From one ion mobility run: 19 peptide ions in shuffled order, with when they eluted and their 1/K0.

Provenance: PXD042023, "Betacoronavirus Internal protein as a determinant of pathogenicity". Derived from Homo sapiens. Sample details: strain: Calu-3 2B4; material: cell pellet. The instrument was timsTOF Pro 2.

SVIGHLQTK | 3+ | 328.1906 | 13.5 min | 0.723
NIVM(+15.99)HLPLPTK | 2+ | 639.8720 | 33.8 min | 0.986
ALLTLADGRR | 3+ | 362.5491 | 23.4 min | 0.737
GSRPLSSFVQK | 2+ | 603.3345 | 18.6 min | 0.925
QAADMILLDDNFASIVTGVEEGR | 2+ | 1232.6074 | 55.0 min | 1.328
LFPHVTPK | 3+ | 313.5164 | 19.8 min | 0.706
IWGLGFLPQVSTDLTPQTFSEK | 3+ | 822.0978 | 54.4 min | 0.949
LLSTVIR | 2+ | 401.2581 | 30.2 min | 0.790
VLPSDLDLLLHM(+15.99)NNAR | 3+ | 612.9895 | 42.8 min | 0.879
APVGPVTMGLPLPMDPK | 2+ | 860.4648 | 47.6 min | 1.110
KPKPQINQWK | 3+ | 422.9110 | 10.6 min | 0.786
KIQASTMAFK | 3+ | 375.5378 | 17.8 min | 0.725
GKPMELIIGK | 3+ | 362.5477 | 26.3 min | 0.709
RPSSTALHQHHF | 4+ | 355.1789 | 8.9 min | 0.676
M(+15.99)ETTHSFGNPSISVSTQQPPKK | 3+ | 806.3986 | 22.1 min | 1.046
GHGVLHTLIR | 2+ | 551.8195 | 16.5 min | 0.907
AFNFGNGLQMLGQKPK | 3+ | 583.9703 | 39.9 min | 0.870
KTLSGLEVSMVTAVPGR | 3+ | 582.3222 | 37.5 min | 0.926
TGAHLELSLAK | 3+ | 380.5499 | 25.2 min | 0.797